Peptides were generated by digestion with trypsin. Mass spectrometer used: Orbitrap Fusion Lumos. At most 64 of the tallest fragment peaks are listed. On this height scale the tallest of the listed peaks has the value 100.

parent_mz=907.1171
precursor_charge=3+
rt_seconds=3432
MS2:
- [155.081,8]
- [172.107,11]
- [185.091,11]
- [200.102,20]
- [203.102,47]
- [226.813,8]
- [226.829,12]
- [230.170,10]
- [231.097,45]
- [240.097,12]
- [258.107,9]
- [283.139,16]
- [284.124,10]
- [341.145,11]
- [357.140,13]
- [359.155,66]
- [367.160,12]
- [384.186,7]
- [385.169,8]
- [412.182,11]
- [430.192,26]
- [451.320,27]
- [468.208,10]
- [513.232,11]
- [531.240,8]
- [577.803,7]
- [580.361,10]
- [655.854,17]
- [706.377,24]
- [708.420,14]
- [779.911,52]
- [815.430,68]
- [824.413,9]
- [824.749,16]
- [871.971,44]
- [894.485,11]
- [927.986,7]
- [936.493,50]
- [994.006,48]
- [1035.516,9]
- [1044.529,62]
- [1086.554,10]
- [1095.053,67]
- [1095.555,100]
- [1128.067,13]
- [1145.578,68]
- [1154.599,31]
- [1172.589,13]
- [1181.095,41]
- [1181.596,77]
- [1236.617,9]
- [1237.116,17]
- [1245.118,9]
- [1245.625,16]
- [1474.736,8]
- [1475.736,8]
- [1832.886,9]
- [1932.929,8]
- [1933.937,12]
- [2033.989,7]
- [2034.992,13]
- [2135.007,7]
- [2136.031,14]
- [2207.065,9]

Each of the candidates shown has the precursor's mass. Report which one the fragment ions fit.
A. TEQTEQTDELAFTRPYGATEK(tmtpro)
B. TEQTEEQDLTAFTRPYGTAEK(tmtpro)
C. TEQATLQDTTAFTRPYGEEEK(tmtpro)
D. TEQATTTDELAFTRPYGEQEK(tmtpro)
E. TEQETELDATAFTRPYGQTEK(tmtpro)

D, that is, TEQATTTDELAFTRPYGEQEK(tmtpro). b and y ions matched to peaks: 6 for A, 6 for B, 10 for C, 22 for D and 6 for E.

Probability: 0.99
Ions assigned:
y16++ 13C: 1095.555
y18++ 13C: 1181.596
y11++: 815.430
y17++: 1145.578
y16++: 1095.053
b3: 359.155
y15++: 1044.529
y10++: 779.911
y13++: 936.493
y14++: 994.006
a2: 203.102
b2: 231.097
y12++: 871.971
y18++: 1181.095
y7: 1154.599
y1: 451.320
b4: 430.192
y9++: 706.377
internal-QA: 200.102
y8++: 655.854
y19-NH3++ 13C: 1237.116
y19++ 13C: 1245.625
y3: 708.420
y18-NH3++: 1172.589
internal-EQ-H2O: 240.097
internal-QA-CO: 172.107
y5: 894.485
b5-H2O: 513.232
b3-H2O: 341.145
b4-H2O: 412.182
y2: 580.361
internal-EQ: 258.107
y19-NH3++: 1236.617
y15-H2O++: 1035.516
y19++: 1245.118
b5: 531.240
y13-NH3++: 927.986
y7++: 577.803